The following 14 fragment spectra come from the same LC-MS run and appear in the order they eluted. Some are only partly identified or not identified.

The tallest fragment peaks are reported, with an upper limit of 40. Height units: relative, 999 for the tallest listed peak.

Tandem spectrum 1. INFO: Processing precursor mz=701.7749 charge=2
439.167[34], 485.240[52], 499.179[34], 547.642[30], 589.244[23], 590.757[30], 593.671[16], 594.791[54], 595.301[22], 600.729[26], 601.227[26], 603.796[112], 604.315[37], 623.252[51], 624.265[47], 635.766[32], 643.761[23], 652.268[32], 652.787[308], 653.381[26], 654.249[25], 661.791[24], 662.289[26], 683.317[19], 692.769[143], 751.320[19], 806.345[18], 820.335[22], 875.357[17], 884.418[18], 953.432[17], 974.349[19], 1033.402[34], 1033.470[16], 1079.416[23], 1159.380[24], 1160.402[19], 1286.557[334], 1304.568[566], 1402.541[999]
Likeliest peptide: KPSGDS(ph)QPSS(ph)PR [0.95]
Explained intensity: 50%
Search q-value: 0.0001
Order not fixed by the main ion series: K1-D5, P8-S9, S10-R12
Peak annotations:
439.167[34] y(3), 485.240[52] b(5), 499.179[34] unknown, 547.642[30] unknown, 589.244[23] unknown, 590.757[30] unknown, 593.671[16] unknown, 594.791[54] unknown, 595.301[22] unknown, 600.729[26] unknown, 601.227[26] unknown, 603.796[112] unknown, 604.315[37] unknown, 623.252[51] y(5), 624.265[47] unknown, 635.766[32] unknown, 643.761[23] unknown, 652.268[32] unknown, 652.787[308] parent-98^2+, 653.381[26] unknown, 654.249[25] unknown, 661.791[24] unknown, 662.289[26] unknown, 683.317[19] unknown, 692.769[143] parent-18^2+, 751.320[19] y(6), 806.345[18] unknown, 820.335[22] y(7)-98, 875.357[17] unknown, 884.418[18] unknown, 953.432[17] unknown, 974.349[19] unknown, 1033.402[34] b(10)-98, 1033.470[16] unknown, 1079.416[23] y(10)-98, 1159.380[24] y(10)-18, 1160.402[19] unknown, 1286.557[334] unknown, 1304.568[566] unknown, 1402.541[999] parent

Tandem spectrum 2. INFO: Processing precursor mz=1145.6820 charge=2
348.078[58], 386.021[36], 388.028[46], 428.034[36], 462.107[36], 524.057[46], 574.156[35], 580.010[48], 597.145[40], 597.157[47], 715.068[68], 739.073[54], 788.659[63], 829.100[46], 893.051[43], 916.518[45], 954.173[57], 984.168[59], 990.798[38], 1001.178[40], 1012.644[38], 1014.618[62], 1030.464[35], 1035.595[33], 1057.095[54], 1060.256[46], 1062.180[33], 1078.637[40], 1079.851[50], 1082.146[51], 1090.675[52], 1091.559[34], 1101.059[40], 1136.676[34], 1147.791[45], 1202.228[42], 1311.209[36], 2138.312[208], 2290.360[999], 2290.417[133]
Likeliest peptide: APASKMLTLLTS(ph)AKVLILVLK [0.25]; APASKMLTLLT(ph)SAKVLILVLK [0.15]; something else [0.60]
The peaks do not settle the modification site.
Peak annotations (best match):
348.078[58] unknown, 386.021[36] unknown, 388.028[46] unknown, 428.034[36] unknown, 462.107[36] unknown, 524.057[46] unknown, 574.156[35] unknown, 580.010[48] unknown, 597.145[40] unknown, 597.157[47] unknown, 715.068[68] unknown, 739.073[54] unknown, 788.659[63] unknown, 829.100[46] unknown, 893.051[43] unknown, 916.518[45] unknown, 954.173[57] unknown, 984.168[59] unknown, 990.798[38] unknown, 1001.178[40] unknown, 1012.644[38] y(19)-98^2+, 1014.618[62] unknown, 1030.464[35] unknown, 1035.595[33] unknown, 1057.095[54] unknown, 1060.256[46] unknown, 1062.180[33] unknown, 1078.637[40] unknown, 1079.851[50] unknown, 1082.146[51] unknown, 1090.675[52] unknown, 1091.559[34] unknown, 1101.059[40] unknown, 1136.676[34] parent-18^2+, 1147.791[45] unknown, 1202.228[42] unknown, 1311.209[36] unknown, 2138.312[208] unknown, 2290.360[999] parent, 2290.417[133] unknown

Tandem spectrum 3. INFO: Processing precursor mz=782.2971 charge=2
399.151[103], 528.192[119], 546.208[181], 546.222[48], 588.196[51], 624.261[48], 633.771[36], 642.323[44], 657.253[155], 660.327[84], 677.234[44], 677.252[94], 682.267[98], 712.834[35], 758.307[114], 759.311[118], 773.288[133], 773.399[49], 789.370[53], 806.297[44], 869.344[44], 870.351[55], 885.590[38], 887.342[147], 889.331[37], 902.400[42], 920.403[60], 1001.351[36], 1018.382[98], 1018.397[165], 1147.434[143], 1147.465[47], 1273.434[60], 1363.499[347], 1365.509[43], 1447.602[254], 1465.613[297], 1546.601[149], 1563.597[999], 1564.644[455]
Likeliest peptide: AESEEMETSQAGS(ph)K [0.50]; AESEEMETS(ph)QAGSK [0.40]; something else [0.10]
The peaks do not settle the modification site.
Peak annotations (best match):
399.151[103] b(4)-18, 528.192[119] b(5)-18, 546.208[181] b(5), 546.222[48] unknown, 588.196[51] unknown, 624.261[48] unknown, 633.771[36] unknown, 642.323[44] unknown, 657.253[155] y(6), 660.327[84] y(7)-98, 677.234[44] unknown, 677.252[94] b(6), 682.267[98] y(12)^2+, 712.834[35] unknown, 758.307[114] y(7), 759.311[118] unknown, 773.288[133] parent-18^2+, 773.399[49] unknown, 789.370[53] y(8)-98, 806.297[44] b(7), 869.344[44] y(8)-18, 870.351[55] unknown, 885.590[38] unknown, 887.342[147] y(8), 889.331[37] b(8)-18, 902.400[42] unknown, 920.403[60] y(9)-98, 1001.351[36] y(9)-17, 1018.382[98] unknown, 1018.397[165] y(9), 1147.434[143] y(10), 1147.465[47] unknown, 1273.434[60] unknown, 1363.499[347] y(12), 1365.509[43] unknown, 1447.602[254] unknown, 1465.613[297] unknown, 1546.601[149] unknown, 1563.597[999] parent, 1564.644[455] unknown

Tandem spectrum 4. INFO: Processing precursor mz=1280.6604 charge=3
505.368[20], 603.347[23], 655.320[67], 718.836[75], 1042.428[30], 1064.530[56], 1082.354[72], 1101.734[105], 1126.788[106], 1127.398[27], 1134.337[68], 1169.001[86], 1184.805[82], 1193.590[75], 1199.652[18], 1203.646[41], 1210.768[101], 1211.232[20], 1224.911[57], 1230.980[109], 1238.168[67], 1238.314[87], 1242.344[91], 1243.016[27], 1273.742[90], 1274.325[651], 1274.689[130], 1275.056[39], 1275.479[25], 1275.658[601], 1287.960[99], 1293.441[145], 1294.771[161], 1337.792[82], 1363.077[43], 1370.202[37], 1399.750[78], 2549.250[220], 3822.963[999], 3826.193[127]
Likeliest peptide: no peptide assigned

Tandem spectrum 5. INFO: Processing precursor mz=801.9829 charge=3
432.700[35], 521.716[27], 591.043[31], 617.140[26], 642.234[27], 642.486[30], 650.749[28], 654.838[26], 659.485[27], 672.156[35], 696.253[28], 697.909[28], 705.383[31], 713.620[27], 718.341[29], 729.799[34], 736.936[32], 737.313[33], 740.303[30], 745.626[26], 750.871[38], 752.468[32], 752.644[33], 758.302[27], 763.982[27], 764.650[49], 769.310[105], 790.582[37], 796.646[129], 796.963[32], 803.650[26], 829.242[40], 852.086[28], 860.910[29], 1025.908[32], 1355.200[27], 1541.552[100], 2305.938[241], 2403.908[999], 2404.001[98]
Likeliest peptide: no peptide assigned

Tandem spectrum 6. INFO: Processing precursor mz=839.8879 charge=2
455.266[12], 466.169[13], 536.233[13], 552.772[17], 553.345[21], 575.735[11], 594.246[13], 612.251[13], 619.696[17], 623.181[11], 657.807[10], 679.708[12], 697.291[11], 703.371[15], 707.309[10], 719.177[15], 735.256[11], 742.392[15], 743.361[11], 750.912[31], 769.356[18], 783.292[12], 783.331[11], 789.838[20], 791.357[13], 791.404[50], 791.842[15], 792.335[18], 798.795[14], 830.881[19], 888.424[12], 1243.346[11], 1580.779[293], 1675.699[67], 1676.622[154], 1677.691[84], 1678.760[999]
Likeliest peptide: APRIS(ph)GEDRSSPGNR [0.40]; APRISGEDRSS(ph)PGNR [0.10]; something else [0.50]
The peaks do not settle the modification site.
Peak annotations (best match):
455.266[12] unknown, 466.169[13] unknown, 536.233[13] unknown, 552.772[17] unknown, 553.345[21] unknown, 575.735[11] unknown, 594.246[13] unknown, 612.251[13] y(11)-18^2+, 619.696[17] unknown, 623.181[11] unknown, 657.807[10] unknown, 679.708[12] unknown, 697.291[11] unknown, 703.371[15] unknown, 707.309[10] unknown, 719.177[15] unknown, 735.256[11] unknown, 742.392[15] unknown, 743.361[11] unknown, 750.912[31] unknown, 769.356[18] unknown, 783.292[12] unknown, 783.331[11] unknown, 789.838[20] unknown, 791.357[13] b(7), 791.404[50] unknown, 791.842[15] unknown, 792.335[18] unknown, 798.795[14] unknown, 830.881[19] parent-18^2+, 888.424[12] y(8), 1243.346[11] unknown, 1580.779[293] unknown, 1675.699[67] unknown, 1676.622[154] unknown, 1677.691[84] unknown, 1678.760[999] parent

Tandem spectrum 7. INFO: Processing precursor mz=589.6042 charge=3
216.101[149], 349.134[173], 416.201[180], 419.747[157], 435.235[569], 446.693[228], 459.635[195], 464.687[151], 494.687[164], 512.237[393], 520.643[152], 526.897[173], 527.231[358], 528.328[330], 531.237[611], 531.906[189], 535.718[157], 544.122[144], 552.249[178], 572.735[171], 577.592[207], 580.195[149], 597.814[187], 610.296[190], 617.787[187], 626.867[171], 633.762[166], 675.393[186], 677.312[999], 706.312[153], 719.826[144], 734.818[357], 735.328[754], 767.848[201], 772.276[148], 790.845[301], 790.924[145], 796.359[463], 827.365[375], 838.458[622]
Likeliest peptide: LGQDPY(ph)RLGHDPYR [0.90]
Explained intensity: 28%
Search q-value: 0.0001
Order not fixed by the main ion series: G2-Q3, P5-L8, G9-D11, P12-R14
Peak annotations:
216.101[149] unknown, 349.134[173] unknown, 416.201[180] unknown, 419.747[157] unknown, 435.235[569] y(3), 446.693[228] b(7)-18^2+, 459.635[195] unknown, 464.687[151] unknown, 494.687[164] unknown, 512.237[393] b(8)^2+, 520.643[152] unknown, 526.897[173] unknown, 527.231[358] unknown, 528.328[330] unknown, 531.237[611] unknown, 531.906[189] unknown, 535.718[157] unknown, 544.122[144] unknown, 552.249[178] unknown, 572.735[171] unknown, 577.592[207] unknown, 580.195[149] unknown, 597.814[187] unknown, 610.296[190] unknown, 617.787[187] unknown, 626.867[171] unknown, 633.762[166] unknown, 675.393[186] unknown, 677.312[999] y(10)^2+, 706.312[153] b(12)-18^2+, 719.826[144] unknown, 734.818[357] y(11)^2+, 735.328[754] unknown, 767.848[201] unknown, 772.276[148] unknown, 790.845[301] unknown, 790.924[145] unknown, 796.359[463] unknown, 827.365[375] y(13)^2+, 838.458[622] unknown

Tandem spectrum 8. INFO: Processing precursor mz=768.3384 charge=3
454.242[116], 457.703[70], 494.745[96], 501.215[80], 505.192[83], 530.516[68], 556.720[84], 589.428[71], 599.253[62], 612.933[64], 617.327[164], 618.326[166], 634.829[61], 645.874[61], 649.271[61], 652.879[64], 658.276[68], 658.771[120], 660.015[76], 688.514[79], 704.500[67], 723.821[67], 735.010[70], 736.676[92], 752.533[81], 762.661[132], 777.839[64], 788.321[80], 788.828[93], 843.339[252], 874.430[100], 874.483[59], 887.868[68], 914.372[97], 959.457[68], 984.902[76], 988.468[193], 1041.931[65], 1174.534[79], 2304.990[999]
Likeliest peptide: RDSLGAY(ph)ASQDANEQGQDLGK [0.85]; RDS(ph)LGAYASQDANEQGQDLGK [0.05]
The peaks do not settle the modification site.
Explained intensity: 38%
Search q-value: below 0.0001
Order not fixed by the main ion series: R1-G5, A6-Y7, D11-A12, E14-Q15, G16-K21
Peak annotations (best match):
454.242[116] b(4)-18, 457.703[70] unknown, 494.745[96] y(9)^2+, 501.215[80] b(9)^2+, 505.192[83] unknown, 530.516[68] unknown, 556.720[84] b(10)-17^2+, 589.428[71] unknown, 599.253[62] unknown, 612.933[64] unknown, 617.327[164] y(6), 618.326[166] unknown, 634.829[61] unknown, 645.874[61] unknown, 649.271[61] b(12)-18^2+, 652.879[64] unknown, 658.276[68] b(12)^2+, 658.771[120] unknown, 660.015[76] unknown, 688.514[79] unknown, 704.500[67] unknown, 723.821[67] unknown, 735.010[70] unknown, 736.676[92] unknown, 752.533[81] unknown, 762.661[132] parent-17^3+, 777.839[64] unknown, 788.321[80] unknown, 788.828[93] unknown, 843.339[252] b(7), 874.430[100] y(8), 874.483[59] unknown, 887.868[68] y(16)^2+, 914.372[97] b(8), 959.457[68] unknown, 984.902[76] b(18)-18^2+, 988.468[193] y(9), 1041.931[65] b(19)-17^2+, 1174.534[79] y(11), 2304.990[999] unknown

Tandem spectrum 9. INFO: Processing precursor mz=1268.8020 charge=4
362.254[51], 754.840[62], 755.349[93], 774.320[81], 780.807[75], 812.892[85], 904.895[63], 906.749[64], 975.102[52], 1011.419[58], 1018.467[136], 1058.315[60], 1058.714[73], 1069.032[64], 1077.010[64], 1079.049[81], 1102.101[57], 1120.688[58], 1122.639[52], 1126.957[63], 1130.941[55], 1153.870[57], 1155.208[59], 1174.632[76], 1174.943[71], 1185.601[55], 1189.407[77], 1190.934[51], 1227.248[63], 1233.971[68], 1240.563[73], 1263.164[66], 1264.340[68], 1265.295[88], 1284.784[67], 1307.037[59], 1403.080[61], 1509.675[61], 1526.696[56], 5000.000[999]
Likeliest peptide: unidentified

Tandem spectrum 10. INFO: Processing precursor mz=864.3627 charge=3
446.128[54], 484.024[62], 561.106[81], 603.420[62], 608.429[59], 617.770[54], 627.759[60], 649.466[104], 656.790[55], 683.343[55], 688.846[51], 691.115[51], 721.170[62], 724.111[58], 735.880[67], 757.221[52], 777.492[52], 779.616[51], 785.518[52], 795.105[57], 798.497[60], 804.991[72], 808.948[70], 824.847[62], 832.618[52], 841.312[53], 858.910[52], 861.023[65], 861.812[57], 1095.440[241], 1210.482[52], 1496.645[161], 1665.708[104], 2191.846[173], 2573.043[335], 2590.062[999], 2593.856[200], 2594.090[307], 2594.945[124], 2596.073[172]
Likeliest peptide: S(ph)RSLSNSNPDISGTPTS(ph)PDDEVR [0.15]; SRSLSNS(ph)NPDISGTPTS(ph)PDDEVR [0.10]; SRSLS(ph)NSNPDISGTPTS(ph)PDDEVR [0.10]; SRS(ph)LSNSNPDISGTPTS(ph)PDDEVR [0.10]; something else [0.55]
The peaks do not settle the modification site.
Peak annotations (best match):
446.128[54] unknown, 484.024[62] unknown, 561.106[81] unknown, 603.420[62] unknown, 608.429[59] unknown, 617.770[54] b(11)-17^2+, 627.759[60] unknown, 649.466[104] unknown, 656.790[55] unknown, 683.343[55] unknown, 688.846[51] unknown, 691.115[51] unknown, 721.170[62] unknown, 724.111[58] unknown, 735.880[67] unknown, 757.221[52] unknown, 777.492[52] unknown, 779.616[51] unknown, 785.518[52] unknown, 795.105[57] unknown, 798.497[60] unknown, 804.991[72] unknown, 808.948[70] unknown, 824.847[62] y(15)-17^2+, 832.618[52] unknown, 841.312[53] unknown, 858.910[52] unknown, 861.023[65] unknown, 861.812[57] unknown, 1095.440[241] y(9), 1210.482[52] unknown, 1496.645[161] b(14), 1665.708[104] y(15), 2191.846[173] unknown, 2573.043[335] unknown, 2590.062[999] unknown, 2593.856[200] unknown, 2594.090[307] unknown, 2594.945[124] unknown, 2596.073[172] unknown

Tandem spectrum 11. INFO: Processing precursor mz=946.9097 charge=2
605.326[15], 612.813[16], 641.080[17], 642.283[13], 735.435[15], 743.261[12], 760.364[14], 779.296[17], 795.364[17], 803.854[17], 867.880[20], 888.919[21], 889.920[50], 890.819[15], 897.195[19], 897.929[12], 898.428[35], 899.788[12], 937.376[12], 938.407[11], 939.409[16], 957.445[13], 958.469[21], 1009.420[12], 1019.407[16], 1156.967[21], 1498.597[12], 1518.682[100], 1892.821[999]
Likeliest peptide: SAESPTS(ph)PVTSETGSTFK [0.50]; SAESPTSPVTSETGS(ph)TFK [0.10]; SAESPTSPVTS(ph)ETGSTFK [0.10]; SAESPTSPVTSET(ph)GSTFK [0.05]; something else [0.25]
The peaks do not settle the modification site.
Peak annotations (best match):
605.326[15] unknown, 612.813[16] unknown, 641.080[17] unknown, 642.283[13] b(7)-98, 735.435[15] unknown, 743.261[12] unknown, 760.364[14] unknown, 779.296[17] unknown, 795.364[17] unknown, 803.854[17] unknown, 867.880[20] y(16)^2+, 888.919[21] unknown, 889.920[50] unknown, 890.819[15] unknown, 897.195[19] unknown, 897.929[12] parent-98^2+, 898.428[35] unknown, 899.788[12] unknown, 937.376[12] unknown, 938.407[11] parent-17^2+, 939.409[16] unknown, 957.445[13] y(9), 958.469[21] unknown, 1009.420[12] unknown, 1019.407[16] b(10)-18, 1156.967[21] unknown, 1498.597[12] b(15), 1518.682[100] y(14), 1892.821[999] parent

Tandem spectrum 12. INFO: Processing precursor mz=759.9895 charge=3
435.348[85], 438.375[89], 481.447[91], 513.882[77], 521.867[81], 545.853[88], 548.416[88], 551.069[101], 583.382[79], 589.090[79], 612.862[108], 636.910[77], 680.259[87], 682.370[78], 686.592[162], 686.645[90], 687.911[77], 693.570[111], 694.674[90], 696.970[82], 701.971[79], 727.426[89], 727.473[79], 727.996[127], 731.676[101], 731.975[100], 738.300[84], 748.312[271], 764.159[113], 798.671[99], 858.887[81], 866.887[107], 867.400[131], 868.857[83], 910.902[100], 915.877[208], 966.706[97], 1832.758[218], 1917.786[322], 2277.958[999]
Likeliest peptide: SSSVSPSSWKS(ph)PPAS(ph)PESWK [0.35]; SSSVSPSSWKS(ph)PPASPES(ph)WK [0.10]; SSSVSPSSWKSPPAS(ph)PES(ph)WK [0.05]; something else [0.50]
The peaks do not settle the modification site.
Peak annotations (best match):
435.348[85] unknown, 438.375[89] unknown, 481.447[91] unknown, 513.882[77] unknown, 521.867[81] unknown, 545.853[88] unknown, 548.416[88] unknown, 551.069[101] unknown, 583.382[79] unknown, 589.090[79] unknown, 612.862[108] unknown, 636.910[77] unknown, 680.259[87] unknown, 682.370[78] unknown, 686.592[162] unknown, 686.645[90] unknown, 687.911[77] unknown, 693.570[111] unknown, 694.674[90] unknown, 696.970[82] unknown, 701.971[79] y(18)^3+, 727.426[89] unknown, 727.473[79] unknown, 727.996[127] unknown, 731.676[101] unknown, 731.975[100] unknown, 738.300[84] unknown, 748.312[271] unknown, 764.159[113] unknown, 798.671[99] unknown, 858.887[81] unknown, 866.887[107] y(15)-98^2+, 867.400[131] unknown, 868.857[83] unknown, 910.902[100] unknown, 915.877[208] y(15)^2+, 966.706[97] unknown, 1832.758[218] unknown, 1917.786[322] y(16), 2277.958[999] parent

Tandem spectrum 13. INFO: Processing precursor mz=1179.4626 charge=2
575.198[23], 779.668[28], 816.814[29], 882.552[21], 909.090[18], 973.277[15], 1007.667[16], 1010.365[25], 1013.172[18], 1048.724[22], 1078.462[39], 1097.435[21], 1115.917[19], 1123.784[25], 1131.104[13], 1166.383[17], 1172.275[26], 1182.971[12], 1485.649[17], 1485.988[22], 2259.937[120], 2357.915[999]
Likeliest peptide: no peptide assigned

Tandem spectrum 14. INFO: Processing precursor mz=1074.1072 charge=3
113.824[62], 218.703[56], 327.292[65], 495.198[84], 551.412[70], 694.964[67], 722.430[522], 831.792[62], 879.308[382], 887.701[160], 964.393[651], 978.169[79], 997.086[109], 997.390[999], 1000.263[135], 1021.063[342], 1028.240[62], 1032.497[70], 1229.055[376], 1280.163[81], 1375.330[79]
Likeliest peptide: not identified

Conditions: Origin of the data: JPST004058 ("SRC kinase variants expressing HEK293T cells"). This sample is of Homo sapiens origin. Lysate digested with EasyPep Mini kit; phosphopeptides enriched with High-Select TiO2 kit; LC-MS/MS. Sample conditions: strain: HEK293T; material: cell lysate; extract: TiO2 phosphopeptide enrichment. Protease used: trypsin.